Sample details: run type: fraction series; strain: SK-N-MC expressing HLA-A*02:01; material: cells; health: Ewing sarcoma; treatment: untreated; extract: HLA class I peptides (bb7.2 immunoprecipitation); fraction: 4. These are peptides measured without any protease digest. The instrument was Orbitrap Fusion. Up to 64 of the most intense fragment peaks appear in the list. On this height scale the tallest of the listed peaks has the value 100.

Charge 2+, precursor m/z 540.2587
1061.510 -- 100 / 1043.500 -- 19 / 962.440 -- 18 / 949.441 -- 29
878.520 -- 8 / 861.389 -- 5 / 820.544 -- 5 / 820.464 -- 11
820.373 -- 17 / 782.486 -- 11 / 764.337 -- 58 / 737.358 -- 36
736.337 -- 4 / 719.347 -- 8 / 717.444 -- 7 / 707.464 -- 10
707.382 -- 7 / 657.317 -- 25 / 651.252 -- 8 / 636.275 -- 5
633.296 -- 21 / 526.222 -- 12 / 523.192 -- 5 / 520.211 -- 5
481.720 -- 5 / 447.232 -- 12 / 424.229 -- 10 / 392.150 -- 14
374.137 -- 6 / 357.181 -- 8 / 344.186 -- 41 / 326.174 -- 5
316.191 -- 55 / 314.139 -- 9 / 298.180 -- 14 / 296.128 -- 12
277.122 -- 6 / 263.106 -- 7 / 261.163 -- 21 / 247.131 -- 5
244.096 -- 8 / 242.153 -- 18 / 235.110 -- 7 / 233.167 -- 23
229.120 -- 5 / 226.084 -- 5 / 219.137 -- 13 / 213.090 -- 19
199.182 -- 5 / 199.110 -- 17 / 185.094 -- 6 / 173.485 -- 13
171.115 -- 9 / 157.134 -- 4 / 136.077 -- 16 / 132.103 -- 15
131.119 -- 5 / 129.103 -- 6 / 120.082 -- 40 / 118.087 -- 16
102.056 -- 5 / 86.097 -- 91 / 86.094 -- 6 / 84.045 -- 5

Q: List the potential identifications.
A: IQDFEMPTV
Conf.: confident, 99%
Other candidates: none

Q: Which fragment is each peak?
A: imm(E-H2O) 84.045 | imm(L/I) 86.097 | imm(E) 102.056 | y1 118.087 | imm(F) 120.082 | y2 219.137 | b2 242.153 | y3-H2O 298.180 | y3 316.191 | b3 357.181 | DFE-H2O internal 374.137 | DFE internal 392.150 | y4 447.232 | QDFE internal 520.211 | DFEM internal 523.192 | b5 633.296 | a6 736.337 | b6 764.337 | b7 861.389 | b8 962.440